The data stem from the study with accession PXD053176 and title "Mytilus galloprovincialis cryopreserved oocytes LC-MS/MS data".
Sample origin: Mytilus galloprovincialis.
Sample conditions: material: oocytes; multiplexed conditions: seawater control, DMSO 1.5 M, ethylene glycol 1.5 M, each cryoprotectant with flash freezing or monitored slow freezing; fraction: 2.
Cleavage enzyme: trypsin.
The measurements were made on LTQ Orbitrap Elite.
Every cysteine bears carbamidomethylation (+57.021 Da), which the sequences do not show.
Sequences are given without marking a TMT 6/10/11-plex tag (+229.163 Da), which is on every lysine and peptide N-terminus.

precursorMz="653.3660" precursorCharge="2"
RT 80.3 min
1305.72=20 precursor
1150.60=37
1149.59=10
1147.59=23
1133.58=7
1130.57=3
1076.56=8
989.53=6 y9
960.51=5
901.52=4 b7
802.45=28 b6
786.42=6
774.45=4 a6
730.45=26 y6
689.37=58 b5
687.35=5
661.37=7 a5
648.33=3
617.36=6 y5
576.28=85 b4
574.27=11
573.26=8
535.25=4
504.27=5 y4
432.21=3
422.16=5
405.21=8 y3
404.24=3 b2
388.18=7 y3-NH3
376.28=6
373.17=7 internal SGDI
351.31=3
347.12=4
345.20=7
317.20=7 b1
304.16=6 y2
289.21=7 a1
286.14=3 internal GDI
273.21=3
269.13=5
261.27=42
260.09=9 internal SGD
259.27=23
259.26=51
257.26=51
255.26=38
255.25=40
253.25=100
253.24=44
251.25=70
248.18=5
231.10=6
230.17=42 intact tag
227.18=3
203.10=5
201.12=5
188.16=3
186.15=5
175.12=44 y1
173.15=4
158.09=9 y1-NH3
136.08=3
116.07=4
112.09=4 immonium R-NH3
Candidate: SSGDIIVTER [almost certain, 99%]
PTMs: only the fixed ones; Mass error: +2.7 ppm; Matched intensity: 38%; Backbone bonds with an ion: 8 of 9; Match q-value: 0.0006; Source protein: Tripartite motif-containing protein 2/3 (MGAL_10B036436, A0A8B6EG28); Species: Mytilus galloprovincialis; Stretches of unproven order: G3-D4